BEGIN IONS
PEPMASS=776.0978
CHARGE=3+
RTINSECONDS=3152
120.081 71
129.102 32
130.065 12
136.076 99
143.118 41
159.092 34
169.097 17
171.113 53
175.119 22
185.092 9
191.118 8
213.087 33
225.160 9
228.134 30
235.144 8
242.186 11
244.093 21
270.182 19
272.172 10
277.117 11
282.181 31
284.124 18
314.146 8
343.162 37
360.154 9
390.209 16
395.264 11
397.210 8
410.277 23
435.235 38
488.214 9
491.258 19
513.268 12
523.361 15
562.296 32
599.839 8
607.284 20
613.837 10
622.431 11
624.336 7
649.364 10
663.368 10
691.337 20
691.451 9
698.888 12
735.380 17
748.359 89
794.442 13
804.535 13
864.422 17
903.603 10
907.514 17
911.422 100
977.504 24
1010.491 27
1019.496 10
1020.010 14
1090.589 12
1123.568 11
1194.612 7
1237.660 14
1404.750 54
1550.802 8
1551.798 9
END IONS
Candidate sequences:
#1 AVVQDPALKPLALVYGEATSQR [0.99]
Elemental formula: C104H172N28O32; Monoisotopic mass: 2325.2692 Da; Precursor error: +1.0 ppm; Matched intensity: 64%; Protein: Carbonic anhydrase (CA2, F1N0H3); Protein's organism: Bos taurus; Observed mass: 2325.272 Da; Residues the ladder does not order: A1-V2, Q4-D5, P6-L8, P10-L11, S20-Q21
Assignments: y8 911.422; Imm-Y 136.076; y7 748.359; y13 1404.750; b2 171.113; a2 143.118; internal-VQD 343.162; internal-DP 213.087; y5 562.296; internal-PAL 282.181; internal-VQ 228.134; y9 1010.491; internal-PALK 410.277; y1 175.119; internal-QD 244.093; y6 691.337; b3 270.182; y4 491.258; internal-DPA 284.124; internal-PA 169.097; y17^2+ 907.514; y3 390.209; b8 794.442; b5 513.268; a3 242.186; y10 1123.568; internal-PLAL 395.264; internal-DP-CO 185.092; internal-DPAL 397.210; y11 1194.612

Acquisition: The sample analysed here came from Bos taurus. Recorded for this sample: material: lens cortex (laser capture microdissected). The protein sample was treated with trypsin for digestion. Mass spectrometer Q Exactive Plus, fragmentation HCD.